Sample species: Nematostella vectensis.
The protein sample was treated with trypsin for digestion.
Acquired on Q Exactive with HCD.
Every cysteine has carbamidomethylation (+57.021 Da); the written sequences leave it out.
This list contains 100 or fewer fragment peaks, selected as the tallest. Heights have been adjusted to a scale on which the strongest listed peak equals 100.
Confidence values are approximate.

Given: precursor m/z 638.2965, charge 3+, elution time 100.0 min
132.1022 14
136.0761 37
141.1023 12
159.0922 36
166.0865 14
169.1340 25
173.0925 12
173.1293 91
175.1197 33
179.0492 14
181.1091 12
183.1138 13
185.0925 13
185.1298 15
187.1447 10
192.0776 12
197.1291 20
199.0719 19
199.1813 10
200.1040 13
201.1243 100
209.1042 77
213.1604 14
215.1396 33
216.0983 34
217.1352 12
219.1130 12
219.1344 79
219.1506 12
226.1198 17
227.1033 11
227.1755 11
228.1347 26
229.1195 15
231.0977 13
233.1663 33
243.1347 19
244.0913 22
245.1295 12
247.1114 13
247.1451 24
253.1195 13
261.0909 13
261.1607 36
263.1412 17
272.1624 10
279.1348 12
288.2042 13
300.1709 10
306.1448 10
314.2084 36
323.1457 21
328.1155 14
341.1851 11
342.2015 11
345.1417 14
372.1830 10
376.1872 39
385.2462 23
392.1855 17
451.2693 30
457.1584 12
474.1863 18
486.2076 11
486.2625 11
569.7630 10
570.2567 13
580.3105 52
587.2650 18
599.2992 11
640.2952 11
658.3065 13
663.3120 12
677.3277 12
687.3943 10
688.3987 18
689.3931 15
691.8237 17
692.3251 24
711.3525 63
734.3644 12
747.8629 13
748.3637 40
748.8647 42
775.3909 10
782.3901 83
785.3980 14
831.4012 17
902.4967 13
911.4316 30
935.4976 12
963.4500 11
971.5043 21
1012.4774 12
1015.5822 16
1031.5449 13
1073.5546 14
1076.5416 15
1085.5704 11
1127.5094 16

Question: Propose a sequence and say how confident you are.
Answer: TNEELAQDTEAMEYLR (99%)

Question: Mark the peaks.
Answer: 136.0761 is imm(Y), 175.1197 is y1, 199.0719 is b2-NH3, 216.0983 is b2, 288.2042 is y2, 328.1155 is b3-NH3, 345.1417 is b3, 451.2693 is y3, 457.1584 is b4-NH3, 474.1863 is b4, 580.3105 is y4, 587.2650 is b5, 640.2952 is b6-H2O, 658.3065 is b6, 711.3525 is y5, 782.3901 is y6, 911.4316 is y7, 1012.4774 is y8, 1127.5094 is y9

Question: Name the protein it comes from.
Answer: Uncharacterized protein (NEMVEDRAFT_v1g70038, A7S7J2), residues 554 to 569; it is shared, with other genes numbering 1.

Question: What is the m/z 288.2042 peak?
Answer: What appears at m/z 288.2042 is y2, namely the last 2 residues (LR), charge 1+.